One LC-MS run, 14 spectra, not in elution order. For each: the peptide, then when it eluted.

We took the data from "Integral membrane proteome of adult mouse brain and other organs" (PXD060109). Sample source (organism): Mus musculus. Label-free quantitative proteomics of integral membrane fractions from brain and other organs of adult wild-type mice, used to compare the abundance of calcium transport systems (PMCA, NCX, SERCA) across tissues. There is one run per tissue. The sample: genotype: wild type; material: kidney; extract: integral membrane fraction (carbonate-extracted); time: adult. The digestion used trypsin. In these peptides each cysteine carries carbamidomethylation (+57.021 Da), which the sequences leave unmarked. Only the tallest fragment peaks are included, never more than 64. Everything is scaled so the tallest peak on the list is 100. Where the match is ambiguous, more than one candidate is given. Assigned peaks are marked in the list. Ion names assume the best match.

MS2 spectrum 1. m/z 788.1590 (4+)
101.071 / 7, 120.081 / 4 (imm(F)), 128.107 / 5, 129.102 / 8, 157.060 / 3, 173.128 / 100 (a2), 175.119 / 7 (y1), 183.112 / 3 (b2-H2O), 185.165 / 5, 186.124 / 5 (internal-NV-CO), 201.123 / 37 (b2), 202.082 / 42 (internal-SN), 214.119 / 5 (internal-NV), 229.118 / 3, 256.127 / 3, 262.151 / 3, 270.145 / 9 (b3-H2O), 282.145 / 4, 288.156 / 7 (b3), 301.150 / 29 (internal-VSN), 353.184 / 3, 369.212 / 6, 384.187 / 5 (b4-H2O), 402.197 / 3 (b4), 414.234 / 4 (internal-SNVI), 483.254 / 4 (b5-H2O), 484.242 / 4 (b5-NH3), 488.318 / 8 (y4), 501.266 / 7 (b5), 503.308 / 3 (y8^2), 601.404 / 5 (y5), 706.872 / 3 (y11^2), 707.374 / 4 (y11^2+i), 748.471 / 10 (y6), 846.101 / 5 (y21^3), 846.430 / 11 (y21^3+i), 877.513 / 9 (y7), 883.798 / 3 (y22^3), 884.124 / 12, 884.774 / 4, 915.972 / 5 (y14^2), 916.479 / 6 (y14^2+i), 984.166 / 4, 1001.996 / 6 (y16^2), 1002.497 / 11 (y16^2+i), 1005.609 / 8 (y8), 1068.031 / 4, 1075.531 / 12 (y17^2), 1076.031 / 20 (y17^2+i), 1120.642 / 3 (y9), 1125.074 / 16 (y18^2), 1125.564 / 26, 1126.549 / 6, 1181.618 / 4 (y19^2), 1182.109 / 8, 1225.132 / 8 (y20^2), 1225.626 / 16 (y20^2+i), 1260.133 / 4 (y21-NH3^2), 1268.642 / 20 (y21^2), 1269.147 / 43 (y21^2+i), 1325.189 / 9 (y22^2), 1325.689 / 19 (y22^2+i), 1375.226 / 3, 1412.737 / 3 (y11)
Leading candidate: TVSNVISSIVFGDRFDYEDKEFLSLLR
How sure: firm
Could also be: nothing close
RT (min): 140.4

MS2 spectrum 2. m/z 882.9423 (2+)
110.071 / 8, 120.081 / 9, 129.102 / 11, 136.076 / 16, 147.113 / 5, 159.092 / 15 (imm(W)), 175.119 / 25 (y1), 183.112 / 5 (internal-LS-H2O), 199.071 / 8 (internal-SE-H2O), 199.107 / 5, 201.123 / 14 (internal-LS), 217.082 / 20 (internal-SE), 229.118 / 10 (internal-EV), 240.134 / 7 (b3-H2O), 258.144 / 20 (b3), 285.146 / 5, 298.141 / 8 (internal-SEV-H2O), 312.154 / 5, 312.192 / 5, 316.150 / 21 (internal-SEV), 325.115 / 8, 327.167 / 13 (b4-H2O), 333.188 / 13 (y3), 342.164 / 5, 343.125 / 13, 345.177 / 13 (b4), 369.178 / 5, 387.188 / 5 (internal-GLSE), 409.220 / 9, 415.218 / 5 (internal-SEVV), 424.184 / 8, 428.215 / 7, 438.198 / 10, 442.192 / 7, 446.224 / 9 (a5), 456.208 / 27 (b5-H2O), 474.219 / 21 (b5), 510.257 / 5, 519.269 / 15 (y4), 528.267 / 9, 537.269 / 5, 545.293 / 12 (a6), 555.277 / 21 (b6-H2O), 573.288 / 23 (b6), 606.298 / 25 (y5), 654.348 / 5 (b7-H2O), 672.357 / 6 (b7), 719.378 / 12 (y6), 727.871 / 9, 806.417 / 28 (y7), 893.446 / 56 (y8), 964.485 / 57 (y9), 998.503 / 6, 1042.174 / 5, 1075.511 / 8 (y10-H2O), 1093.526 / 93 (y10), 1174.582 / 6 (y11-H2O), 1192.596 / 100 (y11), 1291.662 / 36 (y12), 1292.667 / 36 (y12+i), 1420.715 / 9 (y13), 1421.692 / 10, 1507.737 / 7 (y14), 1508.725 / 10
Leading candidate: SGLSEVVEASSLSWGTR
How sure: firm
Could also be: nothing close
RT (min): 119.0

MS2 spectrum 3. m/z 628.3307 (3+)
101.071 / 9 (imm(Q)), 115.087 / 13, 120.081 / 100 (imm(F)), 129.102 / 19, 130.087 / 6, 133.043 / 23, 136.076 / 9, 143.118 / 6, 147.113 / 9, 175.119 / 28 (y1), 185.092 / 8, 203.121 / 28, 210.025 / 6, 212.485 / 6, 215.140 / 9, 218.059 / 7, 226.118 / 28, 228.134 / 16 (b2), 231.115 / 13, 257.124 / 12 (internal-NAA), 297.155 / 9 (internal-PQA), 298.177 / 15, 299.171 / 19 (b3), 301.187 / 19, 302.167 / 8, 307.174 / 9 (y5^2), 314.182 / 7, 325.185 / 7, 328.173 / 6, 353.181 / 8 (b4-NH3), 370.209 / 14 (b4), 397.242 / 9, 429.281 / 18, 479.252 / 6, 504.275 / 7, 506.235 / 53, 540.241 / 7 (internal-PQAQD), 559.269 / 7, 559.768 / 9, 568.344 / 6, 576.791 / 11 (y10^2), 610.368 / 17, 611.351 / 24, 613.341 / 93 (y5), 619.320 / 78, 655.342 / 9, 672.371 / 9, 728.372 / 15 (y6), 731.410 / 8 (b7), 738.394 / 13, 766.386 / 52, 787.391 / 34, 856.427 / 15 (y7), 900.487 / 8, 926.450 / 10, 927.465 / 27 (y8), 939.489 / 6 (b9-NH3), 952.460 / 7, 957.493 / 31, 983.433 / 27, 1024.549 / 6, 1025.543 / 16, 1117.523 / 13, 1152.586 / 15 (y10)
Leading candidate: INAAIFTPQAQDPQNVR
How sure: firm
Could also be: nothing close
Likely also present: RAYDLFCGLDQDKGPK [z=3] - y1 147.113, y3 301.187, y4 429.281, b4 506.235, b5 619.320, y6 672.371, b6 766.386, y7 787.391, y10 1117.523
RT (min): 87.7

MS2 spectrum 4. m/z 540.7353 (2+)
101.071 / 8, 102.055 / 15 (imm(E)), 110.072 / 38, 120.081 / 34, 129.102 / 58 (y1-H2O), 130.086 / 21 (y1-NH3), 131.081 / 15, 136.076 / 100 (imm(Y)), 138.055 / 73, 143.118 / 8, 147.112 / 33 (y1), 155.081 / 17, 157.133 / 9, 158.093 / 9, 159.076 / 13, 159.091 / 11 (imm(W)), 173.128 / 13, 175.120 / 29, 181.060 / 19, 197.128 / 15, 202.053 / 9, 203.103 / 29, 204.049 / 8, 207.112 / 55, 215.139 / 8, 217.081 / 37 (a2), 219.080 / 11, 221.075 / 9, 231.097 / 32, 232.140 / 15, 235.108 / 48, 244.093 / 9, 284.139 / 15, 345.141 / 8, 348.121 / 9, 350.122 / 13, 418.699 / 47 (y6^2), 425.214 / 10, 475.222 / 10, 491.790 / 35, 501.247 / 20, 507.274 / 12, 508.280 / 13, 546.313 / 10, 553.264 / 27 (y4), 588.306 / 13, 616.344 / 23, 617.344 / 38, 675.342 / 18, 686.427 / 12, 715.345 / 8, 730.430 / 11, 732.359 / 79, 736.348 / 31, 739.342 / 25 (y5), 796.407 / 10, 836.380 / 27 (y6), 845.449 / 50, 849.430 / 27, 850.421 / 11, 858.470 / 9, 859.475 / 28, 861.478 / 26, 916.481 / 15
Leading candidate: DEPWYNEK
How sure: firm
Could also be: nothing close
RT (min): 64.2

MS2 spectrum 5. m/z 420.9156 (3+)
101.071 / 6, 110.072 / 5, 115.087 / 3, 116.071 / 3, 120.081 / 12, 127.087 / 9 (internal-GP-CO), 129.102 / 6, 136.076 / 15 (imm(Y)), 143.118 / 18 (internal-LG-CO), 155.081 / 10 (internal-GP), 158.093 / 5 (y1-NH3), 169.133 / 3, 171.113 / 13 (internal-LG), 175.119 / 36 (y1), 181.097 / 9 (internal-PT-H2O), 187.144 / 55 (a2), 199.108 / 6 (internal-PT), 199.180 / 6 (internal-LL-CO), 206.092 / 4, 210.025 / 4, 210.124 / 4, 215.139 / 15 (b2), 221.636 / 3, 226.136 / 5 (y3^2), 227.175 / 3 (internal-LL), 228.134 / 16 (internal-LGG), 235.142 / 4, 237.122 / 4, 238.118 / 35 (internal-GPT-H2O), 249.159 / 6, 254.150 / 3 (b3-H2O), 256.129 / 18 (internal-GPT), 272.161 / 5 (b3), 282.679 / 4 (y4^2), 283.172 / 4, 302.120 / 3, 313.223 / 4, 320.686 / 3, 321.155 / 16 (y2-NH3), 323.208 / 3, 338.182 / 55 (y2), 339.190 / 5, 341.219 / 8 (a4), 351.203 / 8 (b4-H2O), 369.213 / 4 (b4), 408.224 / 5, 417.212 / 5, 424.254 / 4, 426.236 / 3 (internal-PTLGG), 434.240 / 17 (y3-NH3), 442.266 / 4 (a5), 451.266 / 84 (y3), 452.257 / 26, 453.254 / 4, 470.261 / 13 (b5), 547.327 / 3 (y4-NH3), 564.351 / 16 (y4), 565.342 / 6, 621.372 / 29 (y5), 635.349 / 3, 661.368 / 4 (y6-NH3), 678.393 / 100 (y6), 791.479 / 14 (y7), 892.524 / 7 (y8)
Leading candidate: TLGPTLGGLLYR
How sure: firm
Could also be: nothing close
RT (min): 112.9

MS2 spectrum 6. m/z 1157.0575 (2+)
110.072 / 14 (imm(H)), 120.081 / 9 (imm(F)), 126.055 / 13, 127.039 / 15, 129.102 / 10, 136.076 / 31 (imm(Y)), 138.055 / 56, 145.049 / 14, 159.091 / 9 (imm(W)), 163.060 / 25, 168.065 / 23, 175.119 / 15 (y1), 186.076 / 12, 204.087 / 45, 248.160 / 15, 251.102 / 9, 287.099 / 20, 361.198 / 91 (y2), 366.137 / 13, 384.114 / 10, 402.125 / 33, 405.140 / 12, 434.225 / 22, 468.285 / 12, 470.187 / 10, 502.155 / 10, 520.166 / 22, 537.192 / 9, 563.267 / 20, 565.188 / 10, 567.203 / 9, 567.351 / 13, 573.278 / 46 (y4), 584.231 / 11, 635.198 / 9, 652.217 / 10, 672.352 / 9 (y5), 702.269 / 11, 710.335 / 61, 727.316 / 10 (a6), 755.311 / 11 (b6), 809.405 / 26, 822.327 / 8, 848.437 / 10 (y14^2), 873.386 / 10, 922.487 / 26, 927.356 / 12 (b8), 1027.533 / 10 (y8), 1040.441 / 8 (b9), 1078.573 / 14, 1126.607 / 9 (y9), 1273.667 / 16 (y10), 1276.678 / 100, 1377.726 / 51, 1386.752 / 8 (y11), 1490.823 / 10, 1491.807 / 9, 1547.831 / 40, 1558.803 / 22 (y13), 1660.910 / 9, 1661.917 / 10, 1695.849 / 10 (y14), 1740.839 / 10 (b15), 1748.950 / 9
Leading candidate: GFYSYHGDIFVQNLVPDWR
How sure: firm
Could also be: nothing close
RT (min): 133.3

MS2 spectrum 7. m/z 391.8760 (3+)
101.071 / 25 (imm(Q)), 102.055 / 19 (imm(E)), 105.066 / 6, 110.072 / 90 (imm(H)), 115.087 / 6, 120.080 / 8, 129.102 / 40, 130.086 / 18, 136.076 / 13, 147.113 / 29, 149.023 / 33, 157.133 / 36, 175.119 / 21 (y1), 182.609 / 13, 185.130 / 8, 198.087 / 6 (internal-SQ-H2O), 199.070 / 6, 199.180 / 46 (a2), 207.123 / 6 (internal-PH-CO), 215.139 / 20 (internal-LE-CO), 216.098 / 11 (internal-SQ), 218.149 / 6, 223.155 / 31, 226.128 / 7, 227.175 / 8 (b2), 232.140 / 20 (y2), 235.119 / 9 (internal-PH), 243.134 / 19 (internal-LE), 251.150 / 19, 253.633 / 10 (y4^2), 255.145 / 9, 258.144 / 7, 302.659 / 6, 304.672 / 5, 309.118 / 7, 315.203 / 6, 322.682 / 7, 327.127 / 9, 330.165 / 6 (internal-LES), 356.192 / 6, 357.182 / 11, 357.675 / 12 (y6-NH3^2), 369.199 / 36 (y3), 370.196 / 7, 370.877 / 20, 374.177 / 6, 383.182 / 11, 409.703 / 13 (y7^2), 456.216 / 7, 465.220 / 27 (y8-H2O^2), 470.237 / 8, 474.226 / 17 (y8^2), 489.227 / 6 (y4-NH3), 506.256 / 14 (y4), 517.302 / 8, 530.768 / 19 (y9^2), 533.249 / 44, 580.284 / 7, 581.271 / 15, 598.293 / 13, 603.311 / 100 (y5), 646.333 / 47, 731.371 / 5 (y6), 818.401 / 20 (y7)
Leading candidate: ILESQPHHGR
How sure: firm
Could also be: nothing close
RT (min): 20.0

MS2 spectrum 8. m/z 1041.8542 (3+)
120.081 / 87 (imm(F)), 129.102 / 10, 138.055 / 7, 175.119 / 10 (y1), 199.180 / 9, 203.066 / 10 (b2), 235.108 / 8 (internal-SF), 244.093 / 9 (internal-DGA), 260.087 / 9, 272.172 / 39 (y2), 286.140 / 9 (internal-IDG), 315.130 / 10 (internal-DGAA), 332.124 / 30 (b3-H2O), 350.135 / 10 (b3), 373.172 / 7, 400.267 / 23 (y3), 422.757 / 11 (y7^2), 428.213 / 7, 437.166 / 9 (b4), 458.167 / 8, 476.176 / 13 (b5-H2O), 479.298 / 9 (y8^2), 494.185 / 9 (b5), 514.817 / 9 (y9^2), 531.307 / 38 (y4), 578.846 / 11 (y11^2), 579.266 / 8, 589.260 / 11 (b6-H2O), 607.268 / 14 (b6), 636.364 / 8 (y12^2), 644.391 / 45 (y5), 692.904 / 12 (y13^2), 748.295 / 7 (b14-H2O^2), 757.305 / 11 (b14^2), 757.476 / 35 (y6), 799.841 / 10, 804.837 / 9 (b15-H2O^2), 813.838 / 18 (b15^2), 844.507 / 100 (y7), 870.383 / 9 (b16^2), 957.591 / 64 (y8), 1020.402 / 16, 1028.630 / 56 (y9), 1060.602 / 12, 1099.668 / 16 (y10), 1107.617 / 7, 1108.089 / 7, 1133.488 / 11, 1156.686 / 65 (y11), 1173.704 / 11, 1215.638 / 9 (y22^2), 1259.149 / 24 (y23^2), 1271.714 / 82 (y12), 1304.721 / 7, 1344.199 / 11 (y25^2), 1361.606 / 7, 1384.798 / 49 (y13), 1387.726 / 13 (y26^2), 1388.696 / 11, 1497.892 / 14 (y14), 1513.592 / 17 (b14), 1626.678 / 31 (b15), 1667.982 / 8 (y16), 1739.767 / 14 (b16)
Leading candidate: DSFSGLSTDMHDYGLIIDGAALSLIMKPR
How sure: firm
Could also be: nothing close
RT (min): 142.0

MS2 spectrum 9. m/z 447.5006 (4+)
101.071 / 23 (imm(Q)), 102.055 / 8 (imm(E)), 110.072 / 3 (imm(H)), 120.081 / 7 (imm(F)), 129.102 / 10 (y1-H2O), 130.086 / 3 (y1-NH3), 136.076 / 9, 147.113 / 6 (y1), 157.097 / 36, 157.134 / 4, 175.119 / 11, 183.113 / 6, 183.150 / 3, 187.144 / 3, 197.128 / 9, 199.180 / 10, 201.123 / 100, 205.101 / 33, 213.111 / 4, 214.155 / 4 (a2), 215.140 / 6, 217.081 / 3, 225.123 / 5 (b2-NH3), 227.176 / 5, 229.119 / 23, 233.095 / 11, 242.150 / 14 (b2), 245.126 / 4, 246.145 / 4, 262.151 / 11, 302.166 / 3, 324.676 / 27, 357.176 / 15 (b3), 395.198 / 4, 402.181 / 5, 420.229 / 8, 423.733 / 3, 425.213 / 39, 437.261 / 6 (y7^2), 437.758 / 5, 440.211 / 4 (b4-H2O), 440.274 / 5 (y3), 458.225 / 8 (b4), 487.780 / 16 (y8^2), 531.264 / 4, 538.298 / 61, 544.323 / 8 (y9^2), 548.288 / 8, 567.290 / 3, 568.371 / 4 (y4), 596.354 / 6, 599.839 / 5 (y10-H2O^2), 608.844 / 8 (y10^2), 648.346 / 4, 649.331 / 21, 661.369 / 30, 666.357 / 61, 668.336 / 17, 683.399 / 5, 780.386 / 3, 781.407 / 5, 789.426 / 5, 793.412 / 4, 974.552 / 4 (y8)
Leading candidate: IQDTIEITGTFKHRK
How sure: firm
Could also be: nothing close
RT (min): 61.7

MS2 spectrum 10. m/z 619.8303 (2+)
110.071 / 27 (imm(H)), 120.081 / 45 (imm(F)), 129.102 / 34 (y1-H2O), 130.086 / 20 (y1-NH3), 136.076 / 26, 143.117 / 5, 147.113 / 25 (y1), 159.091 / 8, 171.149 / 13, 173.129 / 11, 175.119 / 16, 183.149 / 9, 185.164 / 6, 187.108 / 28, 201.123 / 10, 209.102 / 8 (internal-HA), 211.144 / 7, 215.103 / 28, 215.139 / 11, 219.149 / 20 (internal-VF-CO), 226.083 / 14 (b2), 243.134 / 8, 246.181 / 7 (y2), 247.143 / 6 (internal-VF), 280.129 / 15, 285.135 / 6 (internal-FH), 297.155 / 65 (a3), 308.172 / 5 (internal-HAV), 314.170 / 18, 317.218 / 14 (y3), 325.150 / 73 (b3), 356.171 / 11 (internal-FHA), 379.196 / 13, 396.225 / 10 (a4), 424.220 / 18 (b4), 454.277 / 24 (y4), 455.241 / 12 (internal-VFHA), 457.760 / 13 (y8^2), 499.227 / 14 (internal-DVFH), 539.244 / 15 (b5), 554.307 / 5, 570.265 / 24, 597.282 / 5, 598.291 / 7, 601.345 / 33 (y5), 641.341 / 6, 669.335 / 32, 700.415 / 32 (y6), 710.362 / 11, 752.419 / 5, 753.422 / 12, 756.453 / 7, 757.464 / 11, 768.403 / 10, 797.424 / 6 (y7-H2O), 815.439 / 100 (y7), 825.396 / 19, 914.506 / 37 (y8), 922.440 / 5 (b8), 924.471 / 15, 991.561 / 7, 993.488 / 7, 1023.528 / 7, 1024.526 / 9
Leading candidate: [Gln->pyro-Glu]-QNVVDVFHAVK
How sure: firm
Could also be: nothing close
Likely also present: DVVVDLVCYR [z=2] - y1 175.119, b2 215.103, b3 314.170, y4 597.282, y5 710.362, y6 825.396, y8 1023.528
RT (min): 103.5

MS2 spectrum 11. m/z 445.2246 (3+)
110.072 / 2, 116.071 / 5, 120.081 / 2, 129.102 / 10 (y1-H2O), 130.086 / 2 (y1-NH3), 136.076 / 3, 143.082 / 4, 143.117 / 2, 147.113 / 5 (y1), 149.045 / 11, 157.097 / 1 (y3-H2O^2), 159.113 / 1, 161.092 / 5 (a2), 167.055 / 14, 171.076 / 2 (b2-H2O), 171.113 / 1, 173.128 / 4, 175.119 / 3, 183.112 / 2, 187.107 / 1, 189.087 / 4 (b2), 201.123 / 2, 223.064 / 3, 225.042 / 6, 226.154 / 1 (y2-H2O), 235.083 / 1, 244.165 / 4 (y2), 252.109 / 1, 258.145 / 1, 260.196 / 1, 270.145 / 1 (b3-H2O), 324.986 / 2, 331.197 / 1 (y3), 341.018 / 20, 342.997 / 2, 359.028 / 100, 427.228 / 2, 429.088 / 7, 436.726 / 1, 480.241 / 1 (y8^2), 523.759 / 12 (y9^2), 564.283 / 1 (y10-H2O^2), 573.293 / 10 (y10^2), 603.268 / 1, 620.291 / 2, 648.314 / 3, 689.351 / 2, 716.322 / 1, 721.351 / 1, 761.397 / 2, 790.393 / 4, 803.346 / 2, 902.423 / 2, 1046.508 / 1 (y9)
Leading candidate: STVSVDREESPK
How sure: firm
Could also be: nothing close
RT (min): 30.9

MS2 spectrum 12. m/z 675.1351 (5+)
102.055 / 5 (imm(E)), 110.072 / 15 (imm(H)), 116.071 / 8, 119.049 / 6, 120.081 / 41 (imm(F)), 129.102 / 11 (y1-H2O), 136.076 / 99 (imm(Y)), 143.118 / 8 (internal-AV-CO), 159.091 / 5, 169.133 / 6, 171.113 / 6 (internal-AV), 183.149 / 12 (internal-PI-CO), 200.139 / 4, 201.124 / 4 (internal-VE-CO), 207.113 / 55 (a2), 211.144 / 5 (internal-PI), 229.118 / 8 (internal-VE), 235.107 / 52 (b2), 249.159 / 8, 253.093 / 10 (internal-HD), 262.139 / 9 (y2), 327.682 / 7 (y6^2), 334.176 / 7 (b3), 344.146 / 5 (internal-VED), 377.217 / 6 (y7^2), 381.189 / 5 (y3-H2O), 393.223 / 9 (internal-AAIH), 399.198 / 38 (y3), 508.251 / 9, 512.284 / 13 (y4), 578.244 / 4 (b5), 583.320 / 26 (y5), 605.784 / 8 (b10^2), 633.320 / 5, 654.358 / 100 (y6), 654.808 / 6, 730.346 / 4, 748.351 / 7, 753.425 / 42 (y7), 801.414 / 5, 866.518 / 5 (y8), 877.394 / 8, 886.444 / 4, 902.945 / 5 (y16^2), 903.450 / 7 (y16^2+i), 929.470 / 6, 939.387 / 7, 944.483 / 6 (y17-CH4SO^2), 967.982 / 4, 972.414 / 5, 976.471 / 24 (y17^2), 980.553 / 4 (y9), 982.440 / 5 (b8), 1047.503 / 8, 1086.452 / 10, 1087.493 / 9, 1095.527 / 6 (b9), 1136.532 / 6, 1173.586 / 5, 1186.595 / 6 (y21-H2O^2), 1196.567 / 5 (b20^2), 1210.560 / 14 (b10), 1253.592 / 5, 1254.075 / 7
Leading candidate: YAVEDFKEIDPIFGTM[Oxidation]KDFENLVAAIHDK
How sure: firm
Could also be: nothing close
RT (min): 136.6

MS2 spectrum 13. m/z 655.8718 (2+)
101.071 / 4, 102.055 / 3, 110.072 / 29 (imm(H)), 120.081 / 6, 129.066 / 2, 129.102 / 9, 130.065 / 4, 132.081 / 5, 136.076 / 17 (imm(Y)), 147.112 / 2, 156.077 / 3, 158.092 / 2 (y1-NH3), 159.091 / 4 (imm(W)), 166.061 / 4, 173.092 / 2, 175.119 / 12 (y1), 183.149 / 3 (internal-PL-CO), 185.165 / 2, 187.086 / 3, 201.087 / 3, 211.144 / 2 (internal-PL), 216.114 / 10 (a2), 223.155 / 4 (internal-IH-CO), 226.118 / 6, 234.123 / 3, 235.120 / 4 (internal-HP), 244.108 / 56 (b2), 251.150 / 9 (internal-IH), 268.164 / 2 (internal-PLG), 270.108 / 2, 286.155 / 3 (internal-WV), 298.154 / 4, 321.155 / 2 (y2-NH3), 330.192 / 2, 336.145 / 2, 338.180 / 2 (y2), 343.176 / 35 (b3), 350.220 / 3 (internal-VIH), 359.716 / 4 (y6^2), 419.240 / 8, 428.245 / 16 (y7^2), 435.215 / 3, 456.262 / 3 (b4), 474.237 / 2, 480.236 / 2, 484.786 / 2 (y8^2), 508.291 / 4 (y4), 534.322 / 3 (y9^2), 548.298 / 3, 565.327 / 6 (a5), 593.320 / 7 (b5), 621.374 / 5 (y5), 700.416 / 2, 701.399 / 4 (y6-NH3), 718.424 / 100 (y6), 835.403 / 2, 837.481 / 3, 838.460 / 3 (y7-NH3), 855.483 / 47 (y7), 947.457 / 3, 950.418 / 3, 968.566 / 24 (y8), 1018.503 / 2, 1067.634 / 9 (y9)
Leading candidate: GWVIHPLGLYR
How sure: firm
Could also be: nothing close
RT (min): 105.7

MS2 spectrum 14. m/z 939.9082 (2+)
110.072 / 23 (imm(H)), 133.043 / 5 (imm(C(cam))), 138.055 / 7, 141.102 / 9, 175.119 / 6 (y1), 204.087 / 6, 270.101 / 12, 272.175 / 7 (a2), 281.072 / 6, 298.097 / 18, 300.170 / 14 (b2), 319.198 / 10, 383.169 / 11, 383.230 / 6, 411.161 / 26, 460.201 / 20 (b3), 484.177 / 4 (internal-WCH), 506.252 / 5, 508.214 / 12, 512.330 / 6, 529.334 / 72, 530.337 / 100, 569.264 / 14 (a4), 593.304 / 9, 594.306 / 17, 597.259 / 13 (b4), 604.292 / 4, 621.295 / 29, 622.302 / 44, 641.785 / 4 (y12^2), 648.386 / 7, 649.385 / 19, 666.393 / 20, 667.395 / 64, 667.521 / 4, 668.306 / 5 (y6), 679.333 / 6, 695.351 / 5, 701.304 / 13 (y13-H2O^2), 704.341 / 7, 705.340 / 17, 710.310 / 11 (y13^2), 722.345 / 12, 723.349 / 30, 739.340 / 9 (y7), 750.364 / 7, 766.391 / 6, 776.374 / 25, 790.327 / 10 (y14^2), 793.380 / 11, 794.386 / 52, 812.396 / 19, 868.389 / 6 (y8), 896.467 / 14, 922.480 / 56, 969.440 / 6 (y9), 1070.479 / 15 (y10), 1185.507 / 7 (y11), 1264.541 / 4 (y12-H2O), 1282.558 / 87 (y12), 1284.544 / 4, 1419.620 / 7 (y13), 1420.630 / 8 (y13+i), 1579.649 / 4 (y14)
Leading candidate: IWCHPDTTEASTSMSR
How sure: firm
Could also be: nothing close
RT (min): 61.1